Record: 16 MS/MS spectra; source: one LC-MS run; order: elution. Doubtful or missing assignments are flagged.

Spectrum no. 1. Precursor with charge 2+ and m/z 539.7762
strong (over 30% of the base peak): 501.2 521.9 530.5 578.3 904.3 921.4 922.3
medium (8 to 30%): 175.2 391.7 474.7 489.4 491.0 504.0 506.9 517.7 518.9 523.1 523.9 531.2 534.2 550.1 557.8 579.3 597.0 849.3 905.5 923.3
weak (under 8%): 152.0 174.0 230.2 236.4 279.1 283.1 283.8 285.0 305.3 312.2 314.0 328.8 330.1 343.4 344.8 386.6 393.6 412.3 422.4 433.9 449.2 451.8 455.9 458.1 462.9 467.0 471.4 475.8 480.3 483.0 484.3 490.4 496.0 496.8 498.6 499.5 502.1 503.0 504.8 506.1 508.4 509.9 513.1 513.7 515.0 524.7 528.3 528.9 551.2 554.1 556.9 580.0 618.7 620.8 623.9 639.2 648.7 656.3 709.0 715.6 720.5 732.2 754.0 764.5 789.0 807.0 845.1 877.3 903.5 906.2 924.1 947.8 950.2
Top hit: [TMTpro]-SDADNPR
Chance of being right: 85%
Formula: C37[13C]7H72N12[15N]2O17 | Calculated mass: 1077.5375 Da | Mass error: +0.3 ppm | Measured neutral mass: 1077.538 Da
Fragment ions: y1+ at 175.2 | y4+ at 501.2 | b3+ at 578.3 | b6+ at 904.3 | b2-H2O+ at 489.4 | parent-H2O++ at 530.5 | b2-H2O+ 13C at 490.4 | y4+ 13C at 502.1 | b3+ 13C at 579.3 | b6+ 13C at 905.5

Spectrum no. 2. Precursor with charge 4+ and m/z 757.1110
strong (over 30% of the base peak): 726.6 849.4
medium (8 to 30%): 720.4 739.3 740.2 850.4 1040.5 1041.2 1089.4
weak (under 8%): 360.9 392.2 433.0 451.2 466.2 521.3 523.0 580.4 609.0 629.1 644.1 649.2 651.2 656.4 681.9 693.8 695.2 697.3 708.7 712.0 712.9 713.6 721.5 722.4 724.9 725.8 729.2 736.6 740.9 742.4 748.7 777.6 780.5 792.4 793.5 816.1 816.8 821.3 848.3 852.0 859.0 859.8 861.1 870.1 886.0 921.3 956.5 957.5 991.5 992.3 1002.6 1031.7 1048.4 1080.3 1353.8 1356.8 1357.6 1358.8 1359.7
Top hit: [TMTpro]-SEQAEPPAAADTHEAGDQNEAEK[TMTpro] and a sodium ion in place of a proton (+21.982 Da), position not fixed by the fragments
Chance of being right: 90%
Measured neutral mass: 3024.415 Da
Fragment ions: y1+ at 451.2 | y2+ at 580.4 | y14++ at 921.3 | y15++ at 956.5 | y16++ at 992.3 | y17++ at 1040.5 | y18++ at 1089.4 | y18+++ at 726.6 | b2+ at 521.3 | b3+ at 649.2 | b4+ at 720.4 | b5+ at 849.4 | b11-H2O+ at 1353.8 | b4+ 13C at 721.5 | b5+ 13C at 850.4

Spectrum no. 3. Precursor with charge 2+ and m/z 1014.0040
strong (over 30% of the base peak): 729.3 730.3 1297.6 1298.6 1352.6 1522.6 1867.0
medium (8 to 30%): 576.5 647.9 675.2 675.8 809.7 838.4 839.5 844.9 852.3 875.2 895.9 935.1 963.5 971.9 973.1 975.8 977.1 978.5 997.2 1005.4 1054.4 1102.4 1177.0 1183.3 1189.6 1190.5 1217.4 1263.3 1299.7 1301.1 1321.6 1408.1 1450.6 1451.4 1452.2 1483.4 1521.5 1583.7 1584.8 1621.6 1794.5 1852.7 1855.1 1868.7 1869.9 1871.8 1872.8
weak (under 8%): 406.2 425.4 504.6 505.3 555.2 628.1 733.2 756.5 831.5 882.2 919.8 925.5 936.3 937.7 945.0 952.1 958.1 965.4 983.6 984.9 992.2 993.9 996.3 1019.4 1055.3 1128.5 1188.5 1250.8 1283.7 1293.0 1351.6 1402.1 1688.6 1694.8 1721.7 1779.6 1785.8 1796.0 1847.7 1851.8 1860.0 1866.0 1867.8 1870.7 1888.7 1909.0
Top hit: [TMTpro]-TVAVYSEQDTGQMHR picked at isotope +1
Chance of being right: 95%
Formula: C79[13C]7H137N23[15N]2O29S | Calculated mass: 2024.9910 Da | Measured neutral mass: 2025.993 Da (M+1 peak)
Fragment ions: y5+ at 628.1 | y6+ at 729.3 | y10+ at 1188.5 | y11+ at 1351.6 | y12+ at 1450.6 | y13+ at 1521.5 | b1+ at 406.2 | b2+ at 505.3 | b3+ at 576.5 | b5+ at 838.4 | b6+ at 925.5 | b7+ at 1054.4 | b9+ at 1297.6 | b12+ at 1583.7 | b14+ at 1851.8 | b7+ 13C at 1055.3 | y12+ 13C at 1451.4 | b12+ 13C at 1584.8

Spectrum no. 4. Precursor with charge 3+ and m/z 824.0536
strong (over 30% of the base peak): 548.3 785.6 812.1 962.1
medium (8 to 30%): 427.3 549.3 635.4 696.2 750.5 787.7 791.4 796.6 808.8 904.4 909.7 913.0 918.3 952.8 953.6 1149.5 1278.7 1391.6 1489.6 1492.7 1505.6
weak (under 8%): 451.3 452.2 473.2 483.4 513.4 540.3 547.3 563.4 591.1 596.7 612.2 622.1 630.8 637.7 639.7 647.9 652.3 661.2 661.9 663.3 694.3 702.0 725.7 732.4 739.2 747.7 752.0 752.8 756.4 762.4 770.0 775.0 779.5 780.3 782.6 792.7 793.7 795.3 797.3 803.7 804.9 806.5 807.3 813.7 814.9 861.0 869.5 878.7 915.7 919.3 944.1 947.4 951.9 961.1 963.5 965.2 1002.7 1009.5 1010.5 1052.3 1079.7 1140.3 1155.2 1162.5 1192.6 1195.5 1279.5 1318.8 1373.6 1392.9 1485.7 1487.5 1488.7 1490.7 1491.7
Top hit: [TMTpro]-SASSDTS[Phospho]EELNSQDSPK[TMTpro]
Chance of being right: 40%
Other possibilities: [TMTpro]-SASSDT[Phospho]SEELNSQDSPK[TMTpro] [25%]; [TMTpro]-SASS[Phospho]DTSEELNSQDSPK[TMTpro] [15%]; [TMTpro]-SAS[Phospho]SDTSEELNSQDSPK[TMTpro] [10%]
The doubt is over which residue is modified.
Measured neutral mass: 2469.139 Da
Fragment ions for the first candidate: y1+ at 451.3 | y2+ at 548.3 | y3+ at 635.4 | y4+ at 750.5 | y7+ at 1079.7 | y8+ at 1192.6 | y14++ at 961.1 | b6++ at 427.3 | b8+ at 1149.5 | b9+ at 1278.7 | b10+ at 1391.6 | b10++ at 696.2 | b11+ at 1505.6 | b15++ at 962.1 | b16++ at 1010.5 | y4-H2O+ at 732.4 | b10-H2O+ at 1373.6 | b13-H3PO4++ at 812.1 | b14-H3PO4++ at 869.5 | b14-H2O++ at 909.7 | b15-H3PO4++ at 913.0 | parent-H3PO4+++ at 791.4 | y2+ 13C at 549.3 | b9+ 13C at 1279.5

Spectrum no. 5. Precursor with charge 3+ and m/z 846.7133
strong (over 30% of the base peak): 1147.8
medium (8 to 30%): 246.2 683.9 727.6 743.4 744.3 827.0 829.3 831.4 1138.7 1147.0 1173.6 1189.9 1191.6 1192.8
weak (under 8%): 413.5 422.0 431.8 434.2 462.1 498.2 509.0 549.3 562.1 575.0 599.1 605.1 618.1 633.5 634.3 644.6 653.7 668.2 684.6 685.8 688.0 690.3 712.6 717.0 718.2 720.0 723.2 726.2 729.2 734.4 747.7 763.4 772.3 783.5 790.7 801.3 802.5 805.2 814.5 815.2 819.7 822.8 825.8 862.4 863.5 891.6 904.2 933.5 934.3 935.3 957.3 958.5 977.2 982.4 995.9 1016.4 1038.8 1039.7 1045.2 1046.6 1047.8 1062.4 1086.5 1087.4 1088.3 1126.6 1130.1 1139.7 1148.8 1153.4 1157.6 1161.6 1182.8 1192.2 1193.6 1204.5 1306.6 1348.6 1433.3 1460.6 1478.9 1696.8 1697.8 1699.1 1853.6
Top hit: [TMTpro]-EQAGGDAT[Formyl]ENFEDVGHSTDAR
Chance of being right: 90%
Formula: C97[13C]7H157N29[15N]2O43 | Calculated mass: 2537.1227 Da | Mass error: -1.8 ppm | Measured neutral mass: 2537.118 Da
Fragment ions: y2+ at 246.2 | y5+ at 549.3 | y7+ at 743.4 | y10+ at 1086.5 | b1+ at 434.2 | b3+ at 633.5 | b4+ at 690.3 | b6+ at 862.4 | b7+ at 933.5 | b9+ at 1191.6 | b13+ at 1696.8 | b19++ at 1147.0 | b19-NH3++ at 1138.7 | b20-H2O++ or b9-H2O+ at 1173.6 | b7+ 13C at 934.3 | b13+ 13C at 1697.8

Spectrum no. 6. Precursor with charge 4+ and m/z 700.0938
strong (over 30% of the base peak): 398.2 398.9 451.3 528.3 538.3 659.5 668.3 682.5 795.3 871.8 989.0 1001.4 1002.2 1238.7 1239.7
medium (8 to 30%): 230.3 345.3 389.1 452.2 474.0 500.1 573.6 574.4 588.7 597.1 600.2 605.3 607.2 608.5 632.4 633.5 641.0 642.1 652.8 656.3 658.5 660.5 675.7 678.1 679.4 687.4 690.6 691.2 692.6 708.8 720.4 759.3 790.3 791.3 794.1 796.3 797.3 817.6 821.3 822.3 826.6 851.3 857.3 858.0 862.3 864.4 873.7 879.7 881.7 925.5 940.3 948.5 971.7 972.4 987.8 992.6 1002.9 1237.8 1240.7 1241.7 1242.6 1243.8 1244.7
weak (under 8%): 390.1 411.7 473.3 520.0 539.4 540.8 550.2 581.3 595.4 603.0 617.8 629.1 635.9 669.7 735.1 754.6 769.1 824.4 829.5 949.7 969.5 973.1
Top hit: [TMTpro]-GNEDTPYEAVHSHPYPC[Carbamidomethyl]SK[TMTpro] picked at isotope +1
Chance of being right: 99%
Formula: C110[13C]14H184N28[15N]4O39S | Calculated mass: 2795.3470 Da | Measured neutral mass: 2796.346 Da (M+1 peak)
Fragment ions: y1+ at 451.3 | y2+ at 538.3 | y4+ at 795.3 | y4++ at 398.2 | y6++ at 528.3 | y9++ at 708.8 | y14+++ at 659.5 | b3+ at 605.3 | b4+ at 720.4 | b5+ at 821.3 | b11++ at 759.3 | b13++ at 871.8 | b15++ at 1001.4 | b15+++ at 668.3 | y11++ or b12-H2O++ at 794.1 | y1+ 13C at 452.2 | y2+ 13C at 539.4 | y4+ 13C at 796.3 | b5+ 13C at 822.3

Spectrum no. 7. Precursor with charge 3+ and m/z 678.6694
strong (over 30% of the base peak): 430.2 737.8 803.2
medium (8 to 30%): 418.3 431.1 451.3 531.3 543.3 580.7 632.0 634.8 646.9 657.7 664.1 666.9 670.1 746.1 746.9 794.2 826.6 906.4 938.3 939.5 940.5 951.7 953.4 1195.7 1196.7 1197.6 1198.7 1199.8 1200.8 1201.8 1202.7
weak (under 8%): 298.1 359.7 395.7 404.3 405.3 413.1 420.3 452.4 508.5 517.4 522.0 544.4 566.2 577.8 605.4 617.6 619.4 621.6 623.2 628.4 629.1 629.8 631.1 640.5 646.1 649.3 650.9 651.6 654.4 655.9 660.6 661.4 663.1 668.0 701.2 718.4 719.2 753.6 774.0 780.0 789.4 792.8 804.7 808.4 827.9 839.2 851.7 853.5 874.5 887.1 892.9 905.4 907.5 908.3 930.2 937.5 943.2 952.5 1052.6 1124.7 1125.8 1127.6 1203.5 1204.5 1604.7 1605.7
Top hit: [TMTpro]-QADVADQQTTELPAEN
Chance of being right: 90%
Formula: C78[13C]7H137N21[15N]2O34 | Calculated mass: 2032.9874 Da | Mass error: -0.5 ppm | Measured neutral mass: 2032.986 Da
Fragment ions: y4+ at 430.2 | y5+ at 543.3 | y8+ at 874.5 | b3+ at 619.4 | b4+ at 718.4 | b5+ at 789.4 | b8++ at 580.7 | b12+ at 1604.7 | b12++ at 803.2 | b14++ at 887.1 | b15++ at 951.7 | y4-NH3+ at 413.1 | y6-H2O+ at 654.4 | b11-H2O++ at 737.8 | b12-H2O++ at 794.2 | y4+ 13C at 431.1 | y5+ 13C at 544.4 | b12+ 13C at 1605.7

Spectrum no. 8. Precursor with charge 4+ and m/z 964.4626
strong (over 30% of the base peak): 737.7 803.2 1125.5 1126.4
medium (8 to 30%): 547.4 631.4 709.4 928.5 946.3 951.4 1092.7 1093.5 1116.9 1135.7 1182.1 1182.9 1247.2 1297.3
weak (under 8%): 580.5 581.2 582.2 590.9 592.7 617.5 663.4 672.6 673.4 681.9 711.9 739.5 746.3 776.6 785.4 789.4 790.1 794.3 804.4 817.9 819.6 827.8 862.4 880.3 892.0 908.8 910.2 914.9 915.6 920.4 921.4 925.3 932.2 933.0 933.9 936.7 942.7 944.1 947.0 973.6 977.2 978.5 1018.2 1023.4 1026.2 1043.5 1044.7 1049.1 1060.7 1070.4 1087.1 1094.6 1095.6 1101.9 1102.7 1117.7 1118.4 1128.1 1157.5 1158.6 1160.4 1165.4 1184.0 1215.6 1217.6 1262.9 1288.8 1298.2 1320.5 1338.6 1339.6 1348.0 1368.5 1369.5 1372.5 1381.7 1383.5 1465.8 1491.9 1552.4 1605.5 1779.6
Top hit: [TMTpro]-QADVADQQTTELPAEN[Deamidated]GETENQSPASEEEK[TMTpro]
Chance of being right: 55%
Other possibilities: [TMTpro]-QADVADQQTTELPAENGETENQSPASEEEK[TMTpro] picked at isotope +1 [30%]; [TMTpro]-QADVADQQTTELPAENGETEN[Deamidated]QSPASEEEK[TMTpro] [5%]
Measured neutral mass: 3853.821 Da
Fragment ions for the first candidate: y2+ at 580.5 | y3+ at 709.4 | y7++ at 547.4 | y18++ at 1126.4 | y20++ at 1247.2 | b5+ at 789.4 | b9++ at 631.4 | b12++ at 803.2 | b15++ at 951.4 | y18-H2O++ at 1116.9

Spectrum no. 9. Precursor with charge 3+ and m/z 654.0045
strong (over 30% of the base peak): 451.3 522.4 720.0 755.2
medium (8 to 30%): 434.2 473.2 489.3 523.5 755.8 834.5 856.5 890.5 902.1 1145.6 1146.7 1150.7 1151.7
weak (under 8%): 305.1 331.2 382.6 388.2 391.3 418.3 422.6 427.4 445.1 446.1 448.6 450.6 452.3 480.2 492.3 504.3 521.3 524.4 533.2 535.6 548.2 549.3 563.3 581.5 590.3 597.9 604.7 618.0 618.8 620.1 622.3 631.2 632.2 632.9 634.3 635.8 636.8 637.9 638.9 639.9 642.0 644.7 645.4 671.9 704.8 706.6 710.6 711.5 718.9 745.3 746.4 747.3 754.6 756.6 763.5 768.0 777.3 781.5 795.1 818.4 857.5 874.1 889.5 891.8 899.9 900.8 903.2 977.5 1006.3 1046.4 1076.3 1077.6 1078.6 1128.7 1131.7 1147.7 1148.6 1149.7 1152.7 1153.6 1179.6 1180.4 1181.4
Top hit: [TMTpro]-EPMTVS[Formyl]SDQMAK[TMTpro]
Chance of being right: 40%
Other possibilities: [TMTpro]-EPMT[Formyl]VSSDQMAK[TMTpro] [30%]
The doubt is over which residue is modified.
Measured neutral mass: 1958.992 Da
Fragment ions for the first candidate: y1+ at 451.3 | y2+ at 522.4 | y4+ at 781.5 | b1+ at 434.2 | b6+ at 977.5 | b6++ at 489.3 | b8+ at 1179.6 | b10++ at 720.0 | b11++ at 755.2 | a3+ at 634.3 | a5+ at 834.5 | y1+ 13C at 452.3 | y2+ 13C at 523.5 | b8+ 13C at 1180.4

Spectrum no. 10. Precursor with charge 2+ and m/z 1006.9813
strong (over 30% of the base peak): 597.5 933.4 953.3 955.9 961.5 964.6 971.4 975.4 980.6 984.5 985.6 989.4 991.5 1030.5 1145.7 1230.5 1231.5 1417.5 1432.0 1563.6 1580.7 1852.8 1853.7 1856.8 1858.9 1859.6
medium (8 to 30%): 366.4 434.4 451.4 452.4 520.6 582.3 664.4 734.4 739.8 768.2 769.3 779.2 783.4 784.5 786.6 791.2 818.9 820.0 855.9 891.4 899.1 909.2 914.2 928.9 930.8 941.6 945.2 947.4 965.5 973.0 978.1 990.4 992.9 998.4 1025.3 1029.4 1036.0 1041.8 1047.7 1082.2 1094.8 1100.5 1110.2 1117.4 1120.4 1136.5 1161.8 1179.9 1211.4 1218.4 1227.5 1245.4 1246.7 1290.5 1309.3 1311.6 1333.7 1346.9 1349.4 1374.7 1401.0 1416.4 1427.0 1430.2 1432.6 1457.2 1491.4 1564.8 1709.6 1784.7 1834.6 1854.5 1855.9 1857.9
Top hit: [TMTpro]-EYWMDSEGEMK[TMTpro]
Chance of being right: 80%
Measured neutral mass: 2011.948 Da
Fragment ions: y1+ at 451.4 | y2+ at 582.3 | y6+ at 984.5 | y8+ at 1230.5 | b1+ at 434.4 | b2+ at 597.5 | b3+ at 783.4 | b5+ at 1029.4 | b7-H2O+ at 1227.5 | parent-H2O++ at 998.4

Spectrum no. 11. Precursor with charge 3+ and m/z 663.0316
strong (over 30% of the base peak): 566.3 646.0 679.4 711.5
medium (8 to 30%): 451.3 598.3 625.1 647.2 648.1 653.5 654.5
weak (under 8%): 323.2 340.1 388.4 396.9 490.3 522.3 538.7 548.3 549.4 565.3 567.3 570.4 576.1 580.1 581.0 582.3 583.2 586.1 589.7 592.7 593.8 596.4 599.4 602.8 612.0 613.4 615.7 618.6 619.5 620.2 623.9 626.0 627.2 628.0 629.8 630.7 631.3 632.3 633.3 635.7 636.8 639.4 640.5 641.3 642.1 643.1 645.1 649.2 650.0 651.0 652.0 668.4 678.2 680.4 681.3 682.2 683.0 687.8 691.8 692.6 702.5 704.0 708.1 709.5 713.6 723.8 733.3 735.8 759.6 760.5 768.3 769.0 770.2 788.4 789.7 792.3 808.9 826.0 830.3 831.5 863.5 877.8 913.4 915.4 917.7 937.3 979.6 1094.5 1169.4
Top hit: [TMTpro]-TSNTN[Deamidated]GVDTILDK[TMTpro]
Chance of being right: 65%
Other possibilities: [TMTpro]-TSN[Deamidated]TNGVDTILDK[TMTpro] [20%]
The doubt is over which residue is modified.
Measured neutral mass: 1986.073 Da
Fragment ions for the first candidate: y1+ at 451.3 | y2+ at 566.3 | y3+ at 679.4 | b7+ at 979.6 | b8+ at 1094.5 | b9++ at 598.3 | b11++ at 711.5 | b10-H2O++ at 646.0 | y2+ 13C at 567.3 | y3+ 13C at 680.4

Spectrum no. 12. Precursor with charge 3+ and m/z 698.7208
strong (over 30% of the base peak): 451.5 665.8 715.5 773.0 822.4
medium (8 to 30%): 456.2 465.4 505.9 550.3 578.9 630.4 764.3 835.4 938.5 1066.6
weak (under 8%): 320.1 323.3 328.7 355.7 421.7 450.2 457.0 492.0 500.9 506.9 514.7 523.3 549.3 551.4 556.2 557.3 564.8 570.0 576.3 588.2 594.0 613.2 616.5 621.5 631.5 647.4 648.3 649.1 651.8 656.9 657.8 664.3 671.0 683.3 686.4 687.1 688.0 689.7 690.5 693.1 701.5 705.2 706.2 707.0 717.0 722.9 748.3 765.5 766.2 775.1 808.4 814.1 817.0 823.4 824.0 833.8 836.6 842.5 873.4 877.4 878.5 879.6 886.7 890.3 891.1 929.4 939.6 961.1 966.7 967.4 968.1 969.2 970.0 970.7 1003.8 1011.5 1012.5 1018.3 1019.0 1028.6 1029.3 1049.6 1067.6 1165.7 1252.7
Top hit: [TMTpro]-SALEHSVQCAVDVK[TMTpro]
Chance of being right: 99%
Formula: C78[13C]14H154N20[15N]4O28S | Calculated mass: 2093.1436 Da | Mass error: -1.5 ppm | Measured neutral mass: 2093.141 Da
Fragment ions: y1+ at 451.5 | y2+ at 550.3 | y4+ at 764.3 | y5+ at 835.4 | y6+ at 938.5 | y7+ at 1066.6 | y8+ at 1165.7 | b5+ at 842.5 | b6+ at 929.4 | b6++ at 465.4 | b7+ at 1028.6 | b7++ at 514.7 | b8++ at 578.9 | b9++ at 630.4 | b10++ at 665.8 | b11++ at 715.5 | b12++ at 773.0 | b13++ at 822.4 | b6-H2O++ at 456.2 | b7-H2O++ at 505.9 | y2+ 13C at 551.4 | y4+ 13C at 765.5 | y5+ 13C at 836.6 | y6+ 13C at 939.6 | y7+ 13C at 1067.6

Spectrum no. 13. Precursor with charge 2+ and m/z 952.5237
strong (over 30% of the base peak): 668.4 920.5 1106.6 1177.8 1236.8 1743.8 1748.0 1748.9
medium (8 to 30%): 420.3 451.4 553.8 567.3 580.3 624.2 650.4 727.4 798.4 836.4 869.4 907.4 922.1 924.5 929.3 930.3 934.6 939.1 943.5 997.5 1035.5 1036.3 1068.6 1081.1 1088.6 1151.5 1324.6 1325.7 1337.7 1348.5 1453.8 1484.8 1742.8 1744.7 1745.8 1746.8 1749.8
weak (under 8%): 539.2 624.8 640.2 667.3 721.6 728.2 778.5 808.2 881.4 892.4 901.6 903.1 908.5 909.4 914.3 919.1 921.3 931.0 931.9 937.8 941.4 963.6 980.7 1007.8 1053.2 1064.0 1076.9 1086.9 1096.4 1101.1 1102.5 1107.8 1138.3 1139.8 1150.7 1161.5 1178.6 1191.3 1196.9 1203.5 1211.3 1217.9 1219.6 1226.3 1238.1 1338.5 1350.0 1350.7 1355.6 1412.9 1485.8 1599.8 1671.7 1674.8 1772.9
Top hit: [TMTpro]-DFTPAAQAAFQ[Deamidated]K[TMTpro]
Chance of being right: 99%
Formula: C75[13C]14H136N16[15N]4O25 | Calculated mass: 1903.0337 Da | Mass error: -0.4 ppm | Measured neutral mass: 1903.033 Da
Fragment ions: y1+ at 451.4 | y2+ at 580.3 | y3+ at 727.4 | y4+ at 798.4 | y5+ at 869.4 | y6+ at 997.5 | y7+ at 1068.6 | y8+ at 1139.8 | y9+ at 1236.8 | y10+ at 1337.7 | y11+ at 1484.8 | b1+ at 420.3 | b2+ at 567.3 | b3+ at 668.4 | b5+ at 836.4 | b6+ at 907.4 | b7+ at 1035.5 | b8+ at 1106.6 | b9+ at 1177.8 | b10+ at 1324.6 | b11+ at 1453.8 | y9-NH3+ at 1219.6 | b3-H2O+ at 650.4 | b8-H2O+ at 1088.6 | a2+ at 539.2 | parent-H2O++ at 943.5 | b6+ 13C at 908.5 | b8+ 13C at 1107.8 | b9+ 13C at 1178.6 | b10+ 13C at 1325.7 | y10+ 13C at 1338.5 | y11+ 13C at 1485.8

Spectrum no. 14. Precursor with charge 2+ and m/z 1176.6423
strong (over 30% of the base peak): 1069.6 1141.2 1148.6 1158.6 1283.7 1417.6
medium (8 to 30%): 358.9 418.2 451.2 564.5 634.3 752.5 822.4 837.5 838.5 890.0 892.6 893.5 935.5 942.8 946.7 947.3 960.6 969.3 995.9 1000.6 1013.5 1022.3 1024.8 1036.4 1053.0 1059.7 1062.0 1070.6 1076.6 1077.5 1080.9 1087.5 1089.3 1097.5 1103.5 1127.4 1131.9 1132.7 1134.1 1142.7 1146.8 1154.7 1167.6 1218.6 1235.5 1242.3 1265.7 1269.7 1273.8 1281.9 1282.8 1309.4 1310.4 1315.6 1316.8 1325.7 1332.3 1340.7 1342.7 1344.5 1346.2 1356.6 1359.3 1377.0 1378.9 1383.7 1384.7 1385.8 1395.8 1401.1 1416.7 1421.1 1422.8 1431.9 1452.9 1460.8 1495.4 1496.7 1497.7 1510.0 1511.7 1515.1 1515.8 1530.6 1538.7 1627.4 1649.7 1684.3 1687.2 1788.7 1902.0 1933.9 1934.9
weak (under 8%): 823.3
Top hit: [TMTpro]-NTNSTLTFVTMSGELK[TMTpro] picked at isotope +1
Chance of being right: 90%
Formula: C90[13C]14H173N21[15N]4O33S | Calculated mass: 2350.2699 Da | Measured neutral mass: 2351.270 Da (M+1 peak)
Fragment ions: y1+ at 451.2 | y2+ at 564.5 | y5+ at 837.5 | y7+ at 1069.6 | y9+ at 1315.6 | y10+ at 1416.7 | b3+ at 634.3 | b5+ at 822.4 | b6+ at 935.5 | b9+ at 1282.8 | b10+ at 1383.7 | b9-NH3+ at 1265.7 | b11-H2O+ at 1496.7 | y5+ 13C at 838.5 | y7+ 13C at 1070.6 | b10+ 13C at 1384.7

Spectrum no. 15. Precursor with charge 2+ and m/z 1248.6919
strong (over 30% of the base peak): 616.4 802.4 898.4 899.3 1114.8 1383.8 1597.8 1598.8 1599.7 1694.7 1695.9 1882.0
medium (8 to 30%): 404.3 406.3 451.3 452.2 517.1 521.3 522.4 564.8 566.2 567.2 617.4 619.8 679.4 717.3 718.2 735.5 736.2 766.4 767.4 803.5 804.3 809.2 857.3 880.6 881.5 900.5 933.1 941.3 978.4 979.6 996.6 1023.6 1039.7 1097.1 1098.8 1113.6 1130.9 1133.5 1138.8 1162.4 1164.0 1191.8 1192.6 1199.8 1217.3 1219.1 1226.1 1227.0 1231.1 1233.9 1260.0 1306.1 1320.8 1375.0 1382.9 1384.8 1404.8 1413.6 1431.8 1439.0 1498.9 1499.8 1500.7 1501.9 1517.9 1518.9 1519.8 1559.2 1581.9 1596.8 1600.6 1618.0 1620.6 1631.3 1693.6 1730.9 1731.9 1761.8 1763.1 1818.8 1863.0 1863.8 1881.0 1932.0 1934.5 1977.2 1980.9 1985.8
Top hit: [TMTpro]-VLVWPVDYSHWMN[Deamidated]IK[TMTpro]
Chance of being right: 85%
Formula: C107[13C]14H180N22[15N]4O28S | Calculated mass: 2495.3532 Da | Mass error: +6.4 ppm | Measured neutral mass: 2495.369 Da
Fragment ions: y1+ at 451.3 | y3+ at 679.4 | y5+ at 996.6 | y6+ at 1133.5 | y8+ at 1383.8 | y10+ at 1597.8 | y11+ at 1694.7 | y12+ at 1881.0 | b1+ at 404.3 | b2+ at 517.1 | b3+ at 616.4 | b4+ at 802.4 | b5+ at 899.3 | b7+ at 1113.6 | b10+ at 1500.7 | y5-H2O+ at 978.4 | y12-NH3+ at 1863.8 | b4+ 13C at 803.5 | b5+ 13C at 900.5 | y8+ 13C at 1384.8 | y10+ 13C at 1598.8

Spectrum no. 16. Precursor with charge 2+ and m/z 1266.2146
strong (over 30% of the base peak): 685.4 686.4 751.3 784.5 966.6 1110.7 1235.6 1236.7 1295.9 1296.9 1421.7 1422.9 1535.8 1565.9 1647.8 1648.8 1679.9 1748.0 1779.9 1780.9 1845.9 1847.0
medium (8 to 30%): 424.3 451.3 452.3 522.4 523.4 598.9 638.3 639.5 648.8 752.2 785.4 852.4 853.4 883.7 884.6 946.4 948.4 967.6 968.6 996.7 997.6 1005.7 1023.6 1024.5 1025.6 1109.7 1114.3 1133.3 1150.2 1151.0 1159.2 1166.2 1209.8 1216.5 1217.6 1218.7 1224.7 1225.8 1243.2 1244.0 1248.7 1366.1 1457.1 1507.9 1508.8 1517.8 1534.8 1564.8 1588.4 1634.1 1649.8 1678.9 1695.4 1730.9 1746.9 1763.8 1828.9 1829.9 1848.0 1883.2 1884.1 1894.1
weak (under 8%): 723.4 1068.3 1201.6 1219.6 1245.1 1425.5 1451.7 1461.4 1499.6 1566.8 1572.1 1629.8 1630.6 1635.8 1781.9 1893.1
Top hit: [TMTpro]-FWITNGPDADILVVYAK[TMTpro] picked at isotope +1
Chance of being right: 99%
Formula: C108[13C]14H186N22[15N]4O31 | Calculated mass: 2529.4128 Da | Measured neutral mass: 2530.415 Da (M+1 peak)
Fragment ions: y1+ at 451.3 | y2+ at 522.4 | y3+ at 685.4 | y4+ at 784.5 | y5+ at 883.7 | y6+ at 996.7 | y7+ at 1109.7 | y8+ at 1224.7 | y9+ at 1295.9 | y11+ at 1507.9 | y12+ at 1564.8 | y13+ at 1678.9 | y14+ at 1779.9 | y15+ at 1893.1 | b1+ at 452.3 | b2+ at 638.3 | b3+ at 751.3 | b4+ at 852.4 | b5+ at 966.6 | b6+ at 1023.6 | b8+ at 1235.6 | b10+ at 1421.7 | b11+ at 1534.8 | b12+ at 1647.8 | b13+ at 1746.9 | b14+ at 1845.9 | b11-NH3+ at 1517.8 | b12-H2O+ at 1629.8 | b14-NH3+ at 1828.9 | a1+ at 424.3 | a3+ at 723.4 | y2+ 13C at 523.4 | b2+ 13C at 639.5 | y3+ 13C at 686.4 | b3+ 13C at 752.2 | y4+ 13C at 785.4 | b4+ 13C at 853.4 | b5+ 13C at 967.6 | y6+ 13C at 997.6 | b6+ 13C at 1024.5 | y8+ 13C at 1225.8 | b12-H2O+ 13C at 1630.6 | b14-NH3+ 13C at 1829.9

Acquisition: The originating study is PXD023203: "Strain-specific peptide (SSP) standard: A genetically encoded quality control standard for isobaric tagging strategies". The sample is from Mus musculus. Conditions of this sample: material: liver; mixed channels: liver from 8 mouse strains (129S1/SvImJ, A/J, C57BL/6J, CAST/EiJ, NOD/ShiLtJ, NZO/HlLtJ, PWK/PhJ, WSB/EiJ). Proteins were cut into peptides with trypsin. The instrument in this experiment was Orbitrap Eclipse; ions were fragmented by CID. Low-resolution MS/MS; allow 0.5 m/z on fragment masses.